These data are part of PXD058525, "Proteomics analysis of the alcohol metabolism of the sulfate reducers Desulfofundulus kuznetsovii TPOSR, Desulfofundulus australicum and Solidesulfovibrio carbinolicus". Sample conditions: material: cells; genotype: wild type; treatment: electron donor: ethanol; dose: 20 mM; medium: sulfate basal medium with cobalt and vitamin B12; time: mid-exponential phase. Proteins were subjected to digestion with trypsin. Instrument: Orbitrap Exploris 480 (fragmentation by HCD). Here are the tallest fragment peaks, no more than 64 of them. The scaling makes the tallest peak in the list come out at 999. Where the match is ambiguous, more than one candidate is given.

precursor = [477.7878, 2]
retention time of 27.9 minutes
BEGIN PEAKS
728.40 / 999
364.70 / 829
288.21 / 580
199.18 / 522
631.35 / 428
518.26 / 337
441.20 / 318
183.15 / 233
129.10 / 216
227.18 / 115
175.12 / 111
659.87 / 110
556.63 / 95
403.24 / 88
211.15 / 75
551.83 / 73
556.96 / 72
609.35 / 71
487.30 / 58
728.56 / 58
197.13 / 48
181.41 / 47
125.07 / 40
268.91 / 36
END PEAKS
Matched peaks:
175.12: y1
288.21: y2
403.24: y3
518.26: y4
631.35: y5
728.40: y6
364.70: y6 2+
227.18: b2
199.18: a2
183.15: int(LP-CO)
211.15: int(LP)
441.20: int(PLDD)
Interpretation: LLPLDDIR
Confidence: 99%
Formula: C43H75N11O13 | Theoretical neutral mass: 953.5546 Da | Precursor error: +6.8 ppm | Observed mass: 953.561 Da | Residues whose order the peaks leave open: none